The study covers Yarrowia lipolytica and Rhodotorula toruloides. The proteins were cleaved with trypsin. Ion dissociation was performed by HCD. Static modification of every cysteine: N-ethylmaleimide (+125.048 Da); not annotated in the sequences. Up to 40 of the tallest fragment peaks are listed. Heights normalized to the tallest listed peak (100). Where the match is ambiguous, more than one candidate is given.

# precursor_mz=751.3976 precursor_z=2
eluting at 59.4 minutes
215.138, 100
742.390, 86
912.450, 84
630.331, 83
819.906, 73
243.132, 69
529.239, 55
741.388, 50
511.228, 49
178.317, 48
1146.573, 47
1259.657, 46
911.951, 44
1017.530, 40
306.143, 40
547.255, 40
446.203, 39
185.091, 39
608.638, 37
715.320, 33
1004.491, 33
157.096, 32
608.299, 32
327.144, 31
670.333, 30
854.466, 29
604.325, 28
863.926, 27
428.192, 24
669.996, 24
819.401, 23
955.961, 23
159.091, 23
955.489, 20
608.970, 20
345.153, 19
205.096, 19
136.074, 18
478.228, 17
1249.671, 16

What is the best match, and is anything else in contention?
  EILEYLHEVQTK - almost certain, 98%

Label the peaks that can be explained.
* 136.074 = imm(Y)
* 215.138 = a2
* 243.132 = b2
* 604.325 = y5
* 630.331 = y10++
* 741.388 = y6
* 742.390 = precursor-H2O++
* 854.466 = y7
* 1017.530 = y8
* 1146.573 = y9
* 1259.657 = y10

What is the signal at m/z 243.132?
The peak at m/z 243.132 is assigned to b2, which represents the first 2 residues (EI), charge 1+.

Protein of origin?
RHTO0S11e04676g1_1 (RHTO0S_11e04676g, A0A061B8S2, Rhodotorula toruloides), residues 104 to 115 (shared; other genes: 1).

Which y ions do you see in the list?
y5, y6, y7, y8, y9 and y10.

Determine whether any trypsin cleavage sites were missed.
Zero missed sites.